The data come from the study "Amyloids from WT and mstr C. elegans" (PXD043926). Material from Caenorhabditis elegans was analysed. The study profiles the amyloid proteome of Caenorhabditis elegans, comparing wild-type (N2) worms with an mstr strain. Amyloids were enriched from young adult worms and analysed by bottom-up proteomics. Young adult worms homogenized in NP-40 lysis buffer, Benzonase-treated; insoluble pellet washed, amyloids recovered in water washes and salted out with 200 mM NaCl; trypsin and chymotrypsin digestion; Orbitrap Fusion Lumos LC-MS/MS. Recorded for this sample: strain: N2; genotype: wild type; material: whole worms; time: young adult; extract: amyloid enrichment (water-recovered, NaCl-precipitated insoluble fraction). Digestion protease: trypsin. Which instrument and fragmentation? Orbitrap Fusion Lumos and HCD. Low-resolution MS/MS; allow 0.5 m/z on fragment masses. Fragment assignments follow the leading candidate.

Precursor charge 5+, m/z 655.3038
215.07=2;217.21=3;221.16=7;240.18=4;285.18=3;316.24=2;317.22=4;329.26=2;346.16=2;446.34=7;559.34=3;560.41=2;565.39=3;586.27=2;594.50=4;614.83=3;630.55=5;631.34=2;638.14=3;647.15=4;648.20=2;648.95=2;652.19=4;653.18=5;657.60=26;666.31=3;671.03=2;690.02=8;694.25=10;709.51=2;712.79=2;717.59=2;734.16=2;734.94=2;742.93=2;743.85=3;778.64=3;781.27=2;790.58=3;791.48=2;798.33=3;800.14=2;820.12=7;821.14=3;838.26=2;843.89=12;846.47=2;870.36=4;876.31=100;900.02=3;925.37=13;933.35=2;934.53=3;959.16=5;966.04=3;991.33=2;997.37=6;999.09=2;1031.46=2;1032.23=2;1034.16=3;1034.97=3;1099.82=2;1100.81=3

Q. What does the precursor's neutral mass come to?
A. Mass (neutral) 3271.483 Da, computed as (m/z − 1.00728) × 5.

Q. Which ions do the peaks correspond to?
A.
| m/z | ion |
|---|---|
| 285.18 | b3 |
| 317.22 | y3 |
| 446.34 | y4 |
| 559.34 | y5 |
| 630.55 | y6 |
| 846.47 | y8 |

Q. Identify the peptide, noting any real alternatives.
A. ANVDTFPAC(cam)VHMMSNEREHLSSEALEAAR
Est. probability: 0.99

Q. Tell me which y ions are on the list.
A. y3, y4, y5, y6 and y8.

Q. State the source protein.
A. Large ribosomal subunit protein uL16 (rpl-10L, Q09533), residues 41 to 69.

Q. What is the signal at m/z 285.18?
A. mz=285.18; ion=b3; description=the first 3 residues (ANV), charge 1+